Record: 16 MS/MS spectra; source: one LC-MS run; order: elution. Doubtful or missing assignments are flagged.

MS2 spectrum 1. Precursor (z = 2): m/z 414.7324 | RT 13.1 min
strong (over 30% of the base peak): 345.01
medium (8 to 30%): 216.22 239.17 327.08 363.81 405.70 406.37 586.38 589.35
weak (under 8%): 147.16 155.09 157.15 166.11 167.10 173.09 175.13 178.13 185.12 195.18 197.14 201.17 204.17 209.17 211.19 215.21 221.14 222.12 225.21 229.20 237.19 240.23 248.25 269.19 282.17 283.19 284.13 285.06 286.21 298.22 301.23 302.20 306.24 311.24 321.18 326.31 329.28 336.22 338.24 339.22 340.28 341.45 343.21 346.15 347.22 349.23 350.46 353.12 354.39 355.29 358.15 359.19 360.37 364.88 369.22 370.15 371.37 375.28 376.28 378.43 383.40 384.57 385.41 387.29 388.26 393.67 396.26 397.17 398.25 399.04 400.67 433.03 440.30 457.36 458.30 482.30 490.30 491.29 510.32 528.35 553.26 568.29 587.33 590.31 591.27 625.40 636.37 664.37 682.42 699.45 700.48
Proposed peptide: ELERPGK [very high]
Chemical formula: C35H61N11O12; Bond coverage: 6 of 6; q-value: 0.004; Residues the ladder does not order: none
Interpreted peaks:
405.70 → p-H2O++
586.38 → y5+
215.21 → a2+
301.23 → y3+
510.32 → b4-H2O+
457.36 → y4+
664.37 → b6-H2O+
147.16 → y1+
204.17 → y2+
699.45 → y6+
587.33 → y5+ iso1
700.48 → y6+ iso1

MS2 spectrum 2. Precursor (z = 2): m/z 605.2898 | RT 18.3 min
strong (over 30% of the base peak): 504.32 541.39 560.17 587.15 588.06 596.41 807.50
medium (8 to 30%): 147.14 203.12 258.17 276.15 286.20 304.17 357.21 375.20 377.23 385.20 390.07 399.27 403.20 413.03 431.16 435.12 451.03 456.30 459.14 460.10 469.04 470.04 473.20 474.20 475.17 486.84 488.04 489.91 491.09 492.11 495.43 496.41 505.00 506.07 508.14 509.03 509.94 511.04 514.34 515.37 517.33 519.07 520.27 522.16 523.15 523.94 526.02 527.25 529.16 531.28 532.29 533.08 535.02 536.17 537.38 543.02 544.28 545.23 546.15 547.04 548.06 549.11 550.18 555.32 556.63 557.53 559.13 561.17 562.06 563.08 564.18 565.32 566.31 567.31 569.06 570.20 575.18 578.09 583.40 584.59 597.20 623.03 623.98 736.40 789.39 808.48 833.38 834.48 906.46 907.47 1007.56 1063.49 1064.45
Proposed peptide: SDTVASLHTEK and a sodium ion in place of a proton (+21.982 Da), position not fixed by the fragments [high]
Interpreted peaks:
596.41 → p-H2O++
807.50 → y7+
504.32 → y9++
304.17 → b3+
906.46 → y8+
147.14 → y1+
203.12 → b2+
1063.49 → b10+
403.20 → b4+
286.20 → b3-H2O+
736.40 → y6+
808.48 → y7+ iso1
385.20 → b4-H2O+
907.47 → y8+ iso1
399.27 → y3+
1064.45 → b10+ iso1
1007.56 → y9+
276.15 → a3+
789.39 → y7-H2O+
375.20 → a4+

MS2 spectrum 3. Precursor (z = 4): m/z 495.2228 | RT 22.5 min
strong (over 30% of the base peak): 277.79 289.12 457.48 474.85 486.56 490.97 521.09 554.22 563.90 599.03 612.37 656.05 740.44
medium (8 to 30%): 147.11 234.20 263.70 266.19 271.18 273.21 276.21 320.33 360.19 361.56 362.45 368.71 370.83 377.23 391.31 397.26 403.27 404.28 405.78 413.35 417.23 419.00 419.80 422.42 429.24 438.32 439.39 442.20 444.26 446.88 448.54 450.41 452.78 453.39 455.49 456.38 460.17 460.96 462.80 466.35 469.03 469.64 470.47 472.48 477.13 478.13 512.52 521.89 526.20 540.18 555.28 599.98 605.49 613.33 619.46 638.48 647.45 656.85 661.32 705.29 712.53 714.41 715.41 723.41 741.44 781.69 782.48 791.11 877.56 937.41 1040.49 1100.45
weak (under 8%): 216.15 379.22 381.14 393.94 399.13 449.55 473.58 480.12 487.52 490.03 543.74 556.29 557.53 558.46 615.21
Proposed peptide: C[+45.9877]HAGHLN[+0.9840]GVYHQGGTYSK with an M+2 precursor [moderate]; else C[+45.9877]HAGHLNGVYHQGGTYSK with an M+3 precursor [very low]
Interpreted peaks (first sequence):
612.37 → y6+
656.05 → y12++
599.03 → y11++
521.09 → y9++
563.90 → y16+++
474.85 → b13+++
740.44 → y7+
613.33 → y6+ iso1
234.20 → y2+
555.28 → y5+
147.11 → y1+
723.41 → y7-NH3+
741.44 → y7+ iso1
397.26 → y3+
877.56 → y8+
1040.49 → y9+
216.15 → y2-H2O+
556.29 → y5+ iso1
379.22 → y3-H2O+

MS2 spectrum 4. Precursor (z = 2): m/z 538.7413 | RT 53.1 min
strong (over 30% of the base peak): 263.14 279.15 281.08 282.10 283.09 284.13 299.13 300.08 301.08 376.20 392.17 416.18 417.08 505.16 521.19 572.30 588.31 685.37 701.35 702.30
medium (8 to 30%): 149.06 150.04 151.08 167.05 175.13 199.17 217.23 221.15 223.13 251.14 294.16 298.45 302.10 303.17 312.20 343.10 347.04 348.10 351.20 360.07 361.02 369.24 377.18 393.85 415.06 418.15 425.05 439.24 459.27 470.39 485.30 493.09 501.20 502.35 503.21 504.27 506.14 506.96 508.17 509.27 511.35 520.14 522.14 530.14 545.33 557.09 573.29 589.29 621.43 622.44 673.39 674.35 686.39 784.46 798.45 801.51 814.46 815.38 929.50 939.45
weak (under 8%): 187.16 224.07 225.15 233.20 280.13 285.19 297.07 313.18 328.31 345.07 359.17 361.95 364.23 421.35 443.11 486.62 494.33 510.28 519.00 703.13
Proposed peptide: M[Oxidation]DILSYM[Dioxidation]R [low]
Interpreted peaks:
701.35 → y5+
376.20 → b3+
588.31 → y4+
263.14 → b2+
702.30 → y5+ iso1
814.46 → y6+
501.20 → y3+
589.29 → y4+ iso1
175.13 → y1+
351.20 → y5++
815.38 → y6+ iso1
377.18 → b3+ iso1
929.50 → y7+
359.17 → b3-NH3+

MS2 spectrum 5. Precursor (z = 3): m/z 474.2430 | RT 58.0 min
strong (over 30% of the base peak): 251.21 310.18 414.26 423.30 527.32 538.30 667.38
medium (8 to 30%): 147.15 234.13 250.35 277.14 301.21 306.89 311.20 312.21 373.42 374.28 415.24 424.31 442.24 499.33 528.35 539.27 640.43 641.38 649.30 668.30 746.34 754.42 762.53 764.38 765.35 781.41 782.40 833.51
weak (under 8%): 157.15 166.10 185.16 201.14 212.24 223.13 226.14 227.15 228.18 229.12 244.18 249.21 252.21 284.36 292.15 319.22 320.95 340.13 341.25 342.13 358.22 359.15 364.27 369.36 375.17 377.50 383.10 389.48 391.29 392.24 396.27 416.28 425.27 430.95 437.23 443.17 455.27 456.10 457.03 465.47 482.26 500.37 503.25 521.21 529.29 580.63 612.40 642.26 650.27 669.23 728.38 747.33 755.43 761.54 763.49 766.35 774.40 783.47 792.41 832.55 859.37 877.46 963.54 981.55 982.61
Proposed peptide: IHYLLNEDIM[Dioxidation]K [high]
Chemical formula: C63H101N15O20S; Bond coverage: 9 of 10; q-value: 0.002; Residues the ladder does not order: I1-H2
Interpreted peaks:
414.26 → b3+
527.32 → b4+
310.18 → y2+
538.30 → y4+
251.21 → b2+
423.30 → y3+
667.38 → y5+
528.35 → b4+ iso1
640.43 → b5+
764.38 → y6-NH3+
781.41 → y6+
415.24 → b3+ iso1
442.24 → b7++
147.15 → y1+
499.33 → a4+
641.38 → b5+ iso1
782.40 → y6+ iso1
649.30 → y5-H2O+
539.27 → y4+ iso1
668.30 → y5+ iso1
765.35 → y6-NH3+ iso1
424.31 → y3+ iso1
754.42 → b6+
396.27 → b3-H2O+
755.43 → b6+ iso1
292.15 → y2-H2O+
391.29 → y6++

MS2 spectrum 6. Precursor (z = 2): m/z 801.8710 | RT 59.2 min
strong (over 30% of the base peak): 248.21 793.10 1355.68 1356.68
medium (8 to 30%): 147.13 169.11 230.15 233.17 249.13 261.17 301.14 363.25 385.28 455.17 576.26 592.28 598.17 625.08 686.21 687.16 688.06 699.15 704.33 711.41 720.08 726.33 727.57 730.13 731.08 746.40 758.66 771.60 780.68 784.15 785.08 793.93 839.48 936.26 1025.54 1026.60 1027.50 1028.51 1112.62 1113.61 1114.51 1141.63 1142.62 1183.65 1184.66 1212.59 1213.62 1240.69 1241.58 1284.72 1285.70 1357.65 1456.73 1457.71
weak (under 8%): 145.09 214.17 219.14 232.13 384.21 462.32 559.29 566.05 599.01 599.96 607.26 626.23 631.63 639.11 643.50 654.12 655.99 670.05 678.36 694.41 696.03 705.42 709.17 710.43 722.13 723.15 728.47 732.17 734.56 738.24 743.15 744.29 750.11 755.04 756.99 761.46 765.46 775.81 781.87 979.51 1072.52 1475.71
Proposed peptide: no reliable match

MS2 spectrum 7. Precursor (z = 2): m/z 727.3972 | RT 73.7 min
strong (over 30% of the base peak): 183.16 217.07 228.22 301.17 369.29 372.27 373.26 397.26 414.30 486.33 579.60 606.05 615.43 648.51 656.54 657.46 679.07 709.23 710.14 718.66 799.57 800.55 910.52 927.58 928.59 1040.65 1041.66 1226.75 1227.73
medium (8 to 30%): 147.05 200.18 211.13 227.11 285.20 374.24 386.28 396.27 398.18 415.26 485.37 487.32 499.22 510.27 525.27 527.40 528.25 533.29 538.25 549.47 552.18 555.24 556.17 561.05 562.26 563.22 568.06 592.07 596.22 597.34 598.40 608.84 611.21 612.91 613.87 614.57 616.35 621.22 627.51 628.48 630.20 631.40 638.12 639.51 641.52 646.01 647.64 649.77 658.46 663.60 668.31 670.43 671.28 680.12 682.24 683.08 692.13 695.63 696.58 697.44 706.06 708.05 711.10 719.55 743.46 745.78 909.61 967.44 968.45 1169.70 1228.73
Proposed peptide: LNGEIQALELPQ[Deamidated]K [very high]
Chemical formula: C64H108N16O22; Bond coverage: 9 of 12; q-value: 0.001; Residues the ladder does not order: L1-N2, A7-L8, P11-Q12
Interpreted peaks:
373.26 → y3+
927.58 → y8+
799.57 → y7+
1040.65 → y9+
228.22 → b2+
1226.75 → y11+
718.66 → p-H2O++
414.30 → b4+
397.26 → b4-NH3+
486.33 → y4+
1041.66 → y9+ iso1
928.59 → y8+ iso1
1227.73 → y11+ iso1
800.55 → y7+ iso1
615.43 → y5+
285.20 → b3+
211.13 → b2-NH3+
374.24 → y3+ iso1
527.40 → b5+
510.27 → b5-NH3+
386.28 → a4+
147.05 → y1+
396.27 → b4-H2O+
1169.70 → y10+
200.18 → a2+
909.61 → y8-H2O+

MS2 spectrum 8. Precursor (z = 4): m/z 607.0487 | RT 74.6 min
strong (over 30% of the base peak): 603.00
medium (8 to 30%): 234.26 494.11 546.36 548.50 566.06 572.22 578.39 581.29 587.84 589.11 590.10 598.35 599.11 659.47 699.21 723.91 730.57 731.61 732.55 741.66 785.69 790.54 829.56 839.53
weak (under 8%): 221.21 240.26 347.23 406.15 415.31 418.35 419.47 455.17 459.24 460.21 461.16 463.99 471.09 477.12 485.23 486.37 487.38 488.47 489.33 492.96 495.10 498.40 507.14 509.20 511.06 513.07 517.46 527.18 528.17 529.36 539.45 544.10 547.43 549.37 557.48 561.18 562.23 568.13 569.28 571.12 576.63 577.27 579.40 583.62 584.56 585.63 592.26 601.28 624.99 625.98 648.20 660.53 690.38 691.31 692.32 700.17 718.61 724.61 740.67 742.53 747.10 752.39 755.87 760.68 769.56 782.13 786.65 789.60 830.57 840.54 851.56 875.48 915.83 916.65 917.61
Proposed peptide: QQNSHGGFSSTQDTVVALQALSK and a sodium ion in place of a proton (+21.982 Da), position not fixed by the fragments [high]
Interpreted peaks:
603.00 → p-H2O++++
730.57 → y7+
659.47 → y6+
546.36 → y5+
829.56 → y8+
731.61 → y7+ iso1
785.69 → y15++
723.91 → y21+++
234.26 → y2+
418.35 → y4+
830.57 → y8+ iso1
660.53 → y6+ iso1
347.23 → y3+

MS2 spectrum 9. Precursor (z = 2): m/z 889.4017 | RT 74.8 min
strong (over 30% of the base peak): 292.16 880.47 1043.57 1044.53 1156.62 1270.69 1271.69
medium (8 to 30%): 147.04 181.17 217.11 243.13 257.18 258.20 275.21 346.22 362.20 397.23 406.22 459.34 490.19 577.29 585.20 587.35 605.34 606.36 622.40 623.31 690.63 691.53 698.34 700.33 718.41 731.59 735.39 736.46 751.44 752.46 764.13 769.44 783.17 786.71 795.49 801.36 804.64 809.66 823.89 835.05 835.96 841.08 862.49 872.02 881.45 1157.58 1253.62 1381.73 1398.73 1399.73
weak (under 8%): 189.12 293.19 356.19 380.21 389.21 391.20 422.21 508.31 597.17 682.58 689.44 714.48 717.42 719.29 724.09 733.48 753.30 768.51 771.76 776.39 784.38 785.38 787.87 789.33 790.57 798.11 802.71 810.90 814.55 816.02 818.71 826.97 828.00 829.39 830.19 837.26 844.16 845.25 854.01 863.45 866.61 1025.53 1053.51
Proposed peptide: DTYQNLYEEM[Dioxidation]LAQK [high]
Chemical formula: C76H116N18O29S; Bond coverage: 10 of 13; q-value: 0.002; Residues the ladder does not order: D1-T2, Y7-E8, E9-M10
Interpreted peaks:
1043.57 → y8+
1270.69 → y10+
1044.53 → y8+ iso1
1156.62 → y9+
1271.69 → y10+ iso1
622.40 → y5+ or b5+
751.44 → y6+
362.20 → b3-H2O+
735.39 → b6+
346.22 → y3+
1157.58 → y9+ iso1
275.21 → y2+
605.34 → b5-NH3+ or y5-NH3+
1398.73 → y11+
752.46 → y6+ iso1
1381.73 → y11-NH3+
459.34 → y4+
862.49 → y7-H2O+
217.11 → b2+
258.20 → y2-NH3+
718.41 → b6-NH3+
147.04 → y1+
736.46 → b6+ iso1
1253.62 → y10-NH3+
257.18 → y2-H2O+
1399.73 → y11+ iso1
490.19 → b4-H2O+
1025.53 → y8-H2O+
380.21 → b3+
733.48 → y6-H2O+
717.42 → b6-H2O+
189.12 → a2+
508.31 → b4+

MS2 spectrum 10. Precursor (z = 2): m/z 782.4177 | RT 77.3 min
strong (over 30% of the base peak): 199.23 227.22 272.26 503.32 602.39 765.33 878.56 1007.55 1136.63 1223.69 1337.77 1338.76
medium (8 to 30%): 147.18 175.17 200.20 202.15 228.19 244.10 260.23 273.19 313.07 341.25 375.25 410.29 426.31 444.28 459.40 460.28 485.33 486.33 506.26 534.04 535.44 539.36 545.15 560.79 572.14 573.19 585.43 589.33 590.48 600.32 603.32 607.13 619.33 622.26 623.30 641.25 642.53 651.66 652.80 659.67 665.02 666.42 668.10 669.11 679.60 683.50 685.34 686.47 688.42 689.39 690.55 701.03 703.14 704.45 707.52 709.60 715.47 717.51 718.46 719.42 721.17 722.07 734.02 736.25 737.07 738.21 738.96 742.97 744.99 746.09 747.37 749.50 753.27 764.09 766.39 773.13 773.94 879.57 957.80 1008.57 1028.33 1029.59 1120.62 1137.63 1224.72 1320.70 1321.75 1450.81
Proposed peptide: ILNSEELYVQDLK [very high]
Chemical formula: C70H114N16O24; Bond coverage: 12 of 12; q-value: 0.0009; Residues the ladder does not order: none
Interpreted peaks:
765.33 → y6+
1337.77 → y11+
199.23 → a2+
1007.55 → y8+
227.22 → b2+
1338.76 → y11+ iso1
1223.69 → y10+
602.39 → y5+
1136.63 → y9+
503.32 → y4+
878.56 → y7+
1224.72 → y10+ iso1
1008.57 → y8+ iso1
375.25 → y3+
260.23 → y2+
766.39 → y6+ iso1
879.57 → y7+ iso1
341.25 → b3+
1320.70 → y11-NH3+
1137.63 → y9+ iso1
686.47 → b6+
539.36 → b5-H2O+
486.33 → y4-NH3+
1450.81 → y12+
485.33 → y4-H2O+
1321.75 → y11-NH3+ iso1
147.18 → y1+
410.29 → b4-H2O+

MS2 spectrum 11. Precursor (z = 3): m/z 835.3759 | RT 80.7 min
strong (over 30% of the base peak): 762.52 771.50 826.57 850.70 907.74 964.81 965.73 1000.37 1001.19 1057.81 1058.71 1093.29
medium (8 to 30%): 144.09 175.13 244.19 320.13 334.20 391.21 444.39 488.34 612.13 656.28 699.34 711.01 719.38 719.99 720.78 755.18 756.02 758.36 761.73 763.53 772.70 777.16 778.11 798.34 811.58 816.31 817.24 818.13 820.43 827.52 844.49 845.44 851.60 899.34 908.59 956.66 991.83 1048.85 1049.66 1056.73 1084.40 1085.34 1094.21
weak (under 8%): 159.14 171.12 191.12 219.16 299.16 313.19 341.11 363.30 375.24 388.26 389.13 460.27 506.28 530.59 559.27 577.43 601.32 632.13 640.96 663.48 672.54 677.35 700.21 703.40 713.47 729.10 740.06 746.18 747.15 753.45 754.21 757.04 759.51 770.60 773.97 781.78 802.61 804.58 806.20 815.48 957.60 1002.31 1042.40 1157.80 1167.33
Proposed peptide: GDFANANNFDNTYGQ[Deamidated]VSEDLRR [very low]; else GDFANANNFDN[Deamidated]TYGQVSEDLRR [very low]; else GDFANANN[Deamidated]FDNTYGQVSEDLRR [very low]; else GDFAN[Deamidated]ANNFDNTYGQVSEDLRR [very low]
Interpreted peaks (first sequence):
1057.81 → y18++
964.81 → y16++
1000.37 → y17++
1093.29 → y19++
907.74 → y15++
850.70 → y14++
320.13 → b3+
719.99 → y12++
444.39 → y3+
175.13 → y1+
758.36 → y6-NH3+
391.21 → b4+
711.01 → y12-H2O++
313.19 → y2-H2O+

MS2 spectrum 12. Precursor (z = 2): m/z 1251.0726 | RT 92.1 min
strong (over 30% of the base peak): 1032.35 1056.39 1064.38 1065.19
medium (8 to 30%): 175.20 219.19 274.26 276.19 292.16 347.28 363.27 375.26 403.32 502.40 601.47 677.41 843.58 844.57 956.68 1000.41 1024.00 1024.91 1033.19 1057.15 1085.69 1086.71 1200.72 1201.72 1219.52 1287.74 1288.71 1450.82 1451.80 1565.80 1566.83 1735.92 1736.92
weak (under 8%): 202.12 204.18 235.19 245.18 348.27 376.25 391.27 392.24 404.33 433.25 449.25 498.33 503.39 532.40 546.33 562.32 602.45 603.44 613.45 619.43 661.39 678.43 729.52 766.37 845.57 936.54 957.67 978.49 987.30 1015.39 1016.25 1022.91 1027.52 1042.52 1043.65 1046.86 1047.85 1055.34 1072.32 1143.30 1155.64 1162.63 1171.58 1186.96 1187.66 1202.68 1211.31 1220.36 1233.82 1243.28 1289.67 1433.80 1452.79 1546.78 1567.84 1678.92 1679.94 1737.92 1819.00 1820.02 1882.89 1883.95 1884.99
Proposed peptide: AM[Dioxidation]GVPMM[Oxidation]GLDYSDEINQVVEVR [high]
Chemical formula: C104H169N27O38S3; Bond coverage: 19 of 21; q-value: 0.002; Residues the ladder does not order: A1-M2, P5-M6
Interpreted peaks:
1056.39 → y18++
1450.82 → y12+
1287.74 → y11+
1565.80 → y13+
403.32 → y3+
502.40 → y4+
1451.80 → y12+ iso1
1566.83 → y13+ iso1
843.58 → y7+
1288.71 → y11+ iso1
1735.92 → y15+
274.26 → y2+
1736.92 → y15+ iso1
1085.69 → y9+
1200.72 → y10+
175.20 → y1+
601.47 → y5+
292.16 → b3+
844.57 → y7+ iso1
956.68 → y8+
1086.71 → y9+ iso1
1201.72 → y10+ iso1
363.27 → a4+
729.52 → y6+
1883.95 → b17-NH3+
957.67 → y8+ iso1
235.19 → b2+
503.39 → y4+ iso1
1679.94 → y14+ iso1
1678.92 → y14+
404.33 → y3+ iso1
1433.80 → y12-NH3+
936.54 → b9+
602.45 → y5+ iso1
766.37 → b7+
619.43 → b6+
391.27 → b4+
1884.99 → b17-NH3+ iso1

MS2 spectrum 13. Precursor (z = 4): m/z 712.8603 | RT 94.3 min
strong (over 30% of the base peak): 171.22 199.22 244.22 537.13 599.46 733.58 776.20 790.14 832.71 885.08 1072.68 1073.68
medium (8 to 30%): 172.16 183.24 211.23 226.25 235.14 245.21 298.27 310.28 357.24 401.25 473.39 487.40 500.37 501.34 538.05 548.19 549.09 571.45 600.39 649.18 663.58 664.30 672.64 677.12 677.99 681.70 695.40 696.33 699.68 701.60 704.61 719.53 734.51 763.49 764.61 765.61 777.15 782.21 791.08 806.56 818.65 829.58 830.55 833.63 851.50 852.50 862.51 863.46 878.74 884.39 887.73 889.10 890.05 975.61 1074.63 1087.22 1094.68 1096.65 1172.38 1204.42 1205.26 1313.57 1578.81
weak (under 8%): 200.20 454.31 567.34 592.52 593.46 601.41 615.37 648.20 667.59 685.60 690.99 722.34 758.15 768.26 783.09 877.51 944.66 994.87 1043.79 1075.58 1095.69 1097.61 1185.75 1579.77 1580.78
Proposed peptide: VVSM[Oxidation]DENFHPLNELIPLVYIQDPK, carrying a sodium ion in place of a proton (+21.982 Da) at an undetermined site [high]
Interpreted peaks:
244.22 → y2+
171.22 → a2+
1072.68 → y9+
1073.68 → y9+ iso1
537.13 → y9++
199.22 → b2+
832.71 → b14++
776.20 → b13++
889.10 → b15++
763.49 → y6+
884.39 → y22+++
600.39 → y5+
862.51 → y7+
764.61 → y6+ iso1
887.73 → y15++
226.25 → y2-H2O+
975.61 → y8+
548.19 → b5+
487.40 → y4+
1185.75 → y10+
601.41 → y5+ iso1
1043.79 → b18++

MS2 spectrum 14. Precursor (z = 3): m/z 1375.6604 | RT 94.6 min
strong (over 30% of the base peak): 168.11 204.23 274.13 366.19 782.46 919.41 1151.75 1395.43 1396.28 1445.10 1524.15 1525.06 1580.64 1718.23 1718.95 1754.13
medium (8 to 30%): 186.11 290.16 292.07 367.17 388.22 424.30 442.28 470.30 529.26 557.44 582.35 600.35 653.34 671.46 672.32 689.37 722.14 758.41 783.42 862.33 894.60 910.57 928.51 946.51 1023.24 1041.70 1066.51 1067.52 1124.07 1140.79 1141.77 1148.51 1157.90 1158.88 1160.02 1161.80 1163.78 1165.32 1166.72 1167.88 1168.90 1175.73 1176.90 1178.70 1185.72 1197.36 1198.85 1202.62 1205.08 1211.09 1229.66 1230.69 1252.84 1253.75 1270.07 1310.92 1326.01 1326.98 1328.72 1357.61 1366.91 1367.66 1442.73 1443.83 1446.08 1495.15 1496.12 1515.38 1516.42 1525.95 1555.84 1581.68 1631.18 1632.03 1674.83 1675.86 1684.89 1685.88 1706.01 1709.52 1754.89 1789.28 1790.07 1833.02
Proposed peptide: TSLSASAASSTIGTVGLDSSTDDQ[Deamidated]SVELNVYFHPQSPPEK with an M+1 precursor [low]; else TSLSASAASSTIGTVGLDSSTDDQSVELN[Deamidated]VYFHPQSPPEK with an M+1 precursor [very low]; else TSLSASAASSTIGTVGLDSSTDDQSVELNVYFHPQSPPEK with an M+2 precursor [very low]
Interpreted peaks (first sequence):
1524.15 → y28++
1395.43 → y25++
782.46 → y7+
1445.10 → y26++
1754.13 → y33++
1580.64 → y29++
274.13 → a3+
1718.23 → y32++
919.41 → y8+
1674.83 → y31++
1631.18 → y30++
470.30 → y4+
1442.73 → y12+
1229.66 → y10+
600.35 → b7-H2O+
1833.02 → y35++
1230.69 → y10+ iso1
1684.89 → y14+
1496.12 → y27++
1443.83 → y12+ iso1
442.28 → b5-H2O+
557.44 → y5+
1310.92 → y23++
783.42 → y7+ iso1
689.37 → b8+
671.46 → b8-H2O+
1328.72 → y11+
1789.28 → y34++
1685.88 → y14+ iso1
758.41 → b9-H2O+
529.26 → b6-H2O+
722.14 → y12++
1066.51 → y9+
946.51 → b11-H2O+
1555.84 → y13+

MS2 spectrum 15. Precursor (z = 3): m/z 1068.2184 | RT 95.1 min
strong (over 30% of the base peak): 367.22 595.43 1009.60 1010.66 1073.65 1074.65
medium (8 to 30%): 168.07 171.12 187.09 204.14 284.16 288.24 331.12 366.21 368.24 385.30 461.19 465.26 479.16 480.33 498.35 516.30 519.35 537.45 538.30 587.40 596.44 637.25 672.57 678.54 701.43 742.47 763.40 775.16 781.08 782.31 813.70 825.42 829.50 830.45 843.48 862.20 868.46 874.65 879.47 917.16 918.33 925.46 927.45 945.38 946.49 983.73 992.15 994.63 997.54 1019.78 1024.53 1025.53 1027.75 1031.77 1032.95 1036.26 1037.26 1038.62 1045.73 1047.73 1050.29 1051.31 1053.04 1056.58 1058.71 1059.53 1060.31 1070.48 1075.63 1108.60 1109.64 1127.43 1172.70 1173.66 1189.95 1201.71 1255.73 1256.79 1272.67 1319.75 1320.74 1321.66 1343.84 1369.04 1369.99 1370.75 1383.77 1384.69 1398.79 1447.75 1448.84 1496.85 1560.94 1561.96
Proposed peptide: AVLTIDETGTEAAAVTVLQMVPM[Dioxidation]SM[Oxidation]PPILR [low]; else AVLTIDETGTEAAAVTVLQM[Dioxidation]VPMSM[Oxidation]PPILR [very low]; else AVLTIDETGTEAAAVTVLQM[Dioxidation]VPM[Oxidation]SMPPILR [very low]
Interpreted peaks (first sequence):
595.43 → y5+
367.22 → b4-H2O+
1319.75 → y11+
596.44 → y5+ iso1
480.33 → b5-H2O+ or y4-H2O+
385.30 → b4+
284.16 → b3+
498.35 → y4+ or b5+
171.12 → b2+
1037.26 → y19++
1560.94 → y13+
1320.74 → y11+ iso1
781.08 → y13++
1201.71 → b12+
742.47 → y6+ or b7+
1561.96 → y13+ iso1
1447.75 → y12+
288.24 → y2+
1272.67 → b13+
825.42 → b8-H2O+
1343.84 → b14+
829.50 → y7+
843.48 → b8+
368.24 → b4-H2O+ iso1

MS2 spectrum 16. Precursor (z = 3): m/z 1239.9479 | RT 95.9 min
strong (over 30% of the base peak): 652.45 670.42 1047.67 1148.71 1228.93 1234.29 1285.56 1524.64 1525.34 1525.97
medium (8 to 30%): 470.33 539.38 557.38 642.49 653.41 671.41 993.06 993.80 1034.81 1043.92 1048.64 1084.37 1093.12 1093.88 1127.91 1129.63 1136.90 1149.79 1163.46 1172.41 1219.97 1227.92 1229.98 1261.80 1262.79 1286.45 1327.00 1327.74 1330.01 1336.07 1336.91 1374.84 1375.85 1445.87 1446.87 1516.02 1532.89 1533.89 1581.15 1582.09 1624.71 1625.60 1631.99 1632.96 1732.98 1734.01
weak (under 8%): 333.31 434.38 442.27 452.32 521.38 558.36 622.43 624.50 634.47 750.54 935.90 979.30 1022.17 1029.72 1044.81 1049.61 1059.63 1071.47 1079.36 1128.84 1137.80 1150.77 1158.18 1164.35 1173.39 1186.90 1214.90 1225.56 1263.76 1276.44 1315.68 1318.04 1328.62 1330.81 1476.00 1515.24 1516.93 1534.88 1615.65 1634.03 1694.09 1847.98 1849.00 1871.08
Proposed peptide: GSTSHSLPYESSISTALEHTVSALLTPAEQTSTWK with an M+1 precursor [very high]
Chemical formula: C162H254N42O58; Bond coverage: 18 of 34; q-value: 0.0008; Residues the ladder does not order: G1-H5, P8-E10, S11-T15, A16-E18, P27-E29, T33-K35
Interpreted peaks:
1524.64 → y28++
1047.67 → y9+
1228.93 → b24++
670.42 → b7+
1148.71 → y10+
1285.56 → b25++
652.45 → b7-H2O+
1336.07 → b26++
1532.89 → y14+
1048.64 → y9+ iso1
1261.80 → y11+
1172.41 → b23++
1624.71 → y30++
1149.79 → y10+ iso1
1327.00 → b26-H2O++
1043.92 → b20++
557.38 → b6+
1163.46 → b23-H2O++
1581.15 → y29++
1533.89 → y14+ iso1
1262.79 → y11+ iso1
1374.84 → y12+
1084.37 → b21-H2O++
671.41 → b7+ iso1
470.33 → b5+
1375.85 → y12+ iso1
1093.12 → b21++
1631.99 → y15+
1445.87 → y13+
1136.90 → b22++
1732.98 → y16+
1127.91 → b22-H2O++
1632.96 → y15+ iso1
642.49 → a7+
653.41 → b7-H2O+ iso1
1219.97 → b24-H2O++
539.38 → b6-H2O+
1034.81 → b20-H2O++
1446.87 → y13+ iso1
993.06 → b19++
1330.01 → y25++
1734.01 → y16+ iso1
750.54 → y6+
935.90 → y17++
1534.88 → b15+
452.32 → b5-H2O+
1847.98 → b18+
1276.44 → b25-H2O++
521.38 → y4+
1849.00 → b18+ iso1
622.43 → y5+
1059.63 → b10+
558.36 → b6+ iso1
1029.72 → y9-H2O+
434.38 → y3+

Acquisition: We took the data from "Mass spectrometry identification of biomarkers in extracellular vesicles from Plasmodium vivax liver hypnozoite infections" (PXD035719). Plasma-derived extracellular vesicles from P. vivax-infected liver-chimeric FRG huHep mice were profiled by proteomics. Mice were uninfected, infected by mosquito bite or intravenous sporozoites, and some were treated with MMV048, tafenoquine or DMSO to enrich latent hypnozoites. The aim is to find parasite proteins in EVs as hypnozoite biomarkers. Sample details: material: plasma extracellular vesicles. Digestion of the proteins employed trypsin. Fragmentation: HCD; instrument: Orbitrap Fusion Lumos. Fragments were measured at unit resolution, so match them within 0.5 m/z.